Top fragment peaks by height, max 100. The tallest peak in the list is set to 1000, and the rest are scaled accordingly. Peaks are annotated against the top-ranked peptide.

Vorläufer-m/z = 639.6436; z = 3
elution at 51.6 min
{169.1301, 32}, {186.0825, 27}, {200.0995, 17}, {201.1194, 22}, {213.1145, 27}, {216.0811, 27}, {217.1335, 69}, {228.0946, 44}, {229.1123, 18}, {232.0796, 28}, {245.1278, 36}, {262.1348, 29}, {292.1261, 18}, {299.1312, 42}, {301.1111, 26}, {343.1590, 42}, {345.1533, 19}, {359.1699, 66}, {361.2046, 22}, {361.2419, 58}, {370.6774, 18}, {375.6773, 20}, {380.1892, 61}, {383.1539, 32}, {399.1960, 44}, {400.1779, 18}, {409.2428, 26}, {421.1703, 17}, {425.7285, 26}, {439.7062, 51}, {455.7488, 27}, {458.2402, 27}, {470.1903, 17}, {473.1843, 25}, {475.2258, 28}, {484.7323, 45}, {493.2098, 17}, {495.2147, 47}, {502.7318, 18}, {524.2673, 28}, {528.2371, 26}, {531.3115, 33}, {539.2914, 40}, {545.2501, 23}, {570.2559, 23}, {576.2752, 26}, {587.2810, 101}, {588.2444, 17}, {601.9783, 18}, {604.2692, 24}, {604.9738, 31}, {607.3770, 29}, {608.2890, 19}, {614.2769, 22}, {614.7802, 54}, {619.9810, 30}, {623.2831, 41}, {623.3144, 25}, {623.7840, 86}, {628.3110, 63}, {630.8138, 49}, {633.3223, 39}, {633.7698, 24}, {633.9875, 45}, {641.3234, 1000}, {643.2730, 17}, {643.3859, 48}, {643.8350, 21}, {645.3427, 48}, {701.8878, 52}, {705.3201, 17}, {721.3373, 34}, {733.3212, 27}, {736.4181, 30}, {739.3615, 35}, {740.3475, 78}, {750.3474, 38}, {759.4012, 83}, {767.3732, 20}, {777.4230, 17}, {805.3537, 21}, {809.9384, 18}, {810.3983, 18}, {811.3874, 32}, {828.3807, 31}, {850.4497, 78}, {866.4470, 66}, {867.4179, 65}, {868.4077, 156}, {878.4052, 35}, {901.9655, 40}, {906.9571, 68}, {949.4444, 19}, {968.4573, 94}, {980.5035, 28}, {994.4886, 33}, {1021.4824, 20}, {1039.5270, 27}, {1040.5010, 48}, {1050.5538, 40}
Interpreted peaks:
b5 587.28
y9 968.46
a2 217.13
b3 359.17
y8 867.42
y9++ 484.73
b6 750.35
b2 245.13
y6 739.36
b7 878.41
y6-H2O 721.34
y15-NH3++ 828.38
y4 524.27
b4 458.24
b6-NH3 733.32
y3 409.24
b5-NH3 570.26
y10-H2O 1021.48
b8 949.44
y7 810.40
Sequence: LMNVEYQATGATNDYVK (confidence 90%)
PTMs: none
Molecular formula: C83H129N21O29S
Precursor error: +5.4 ppm
Cleavages seen: 12 of 16
Source protein: Major capsid protein (gp32, A9J7B7)
Residues: 214-230
Organism: Pseudomonas phage
Order not fixed by the main ion series: L1-M2, T12-N13, Y15-K17

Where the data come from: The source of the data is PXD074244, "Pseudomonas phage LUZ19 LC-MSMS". Material from Pseudomonas phage LUZ19 was analysed. Proteins were cut into peptides with trypsin. Spectra from impact II.